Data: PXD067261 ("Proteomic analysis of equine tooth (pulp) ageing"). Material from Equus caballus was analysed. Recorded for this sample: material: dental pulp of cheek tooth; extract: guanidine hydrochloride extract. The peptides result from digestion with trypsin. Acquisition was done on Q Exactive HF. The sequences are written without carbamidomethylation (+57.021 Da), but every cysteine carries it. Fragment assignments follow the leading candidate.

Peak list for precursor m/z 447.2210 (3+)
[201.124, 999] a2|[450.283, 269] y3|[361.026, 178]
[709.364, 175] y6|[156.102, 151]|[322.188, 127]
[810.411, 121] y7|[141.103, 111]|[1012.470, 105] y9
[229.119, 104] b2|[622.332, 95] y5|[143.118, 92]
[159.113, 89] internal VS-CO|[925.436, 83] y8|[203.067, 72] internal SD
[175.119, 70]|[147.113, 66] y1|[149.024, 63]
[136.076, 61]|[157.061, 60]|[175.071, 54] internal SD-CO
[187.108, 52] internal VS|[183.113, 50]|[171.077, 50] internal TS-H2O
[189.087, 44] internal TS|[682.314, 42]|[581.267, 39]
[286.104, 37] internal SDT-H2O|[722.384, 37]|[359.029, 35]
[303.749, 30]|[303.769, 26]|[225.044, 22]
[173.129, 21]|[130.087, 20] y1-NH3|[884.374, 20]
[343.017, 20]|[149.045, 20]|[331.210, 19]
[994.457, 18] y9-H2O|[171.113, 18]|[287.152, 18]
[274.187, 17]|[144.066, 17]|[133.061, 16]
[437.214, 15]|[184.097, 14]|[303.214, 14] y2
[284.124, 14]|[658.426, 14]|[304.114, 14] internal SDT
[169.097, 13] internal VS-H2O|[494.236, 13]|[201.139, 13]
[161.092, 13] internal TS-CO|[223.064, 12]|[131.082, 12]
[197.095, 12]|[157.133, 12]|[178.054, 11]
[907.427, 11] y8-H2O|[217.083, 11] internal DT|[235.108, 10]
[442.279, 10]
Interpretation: DIVSDTSGDFRK
Posterior probability: 99%
Chemical formula: C56H90N16O22
Calculated monoisotopic mass: 1338.6416 Da
Mass error: -0.3 ppm
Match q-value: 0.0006
Residues whose order the peaks leave open: D1-I2, G8-D9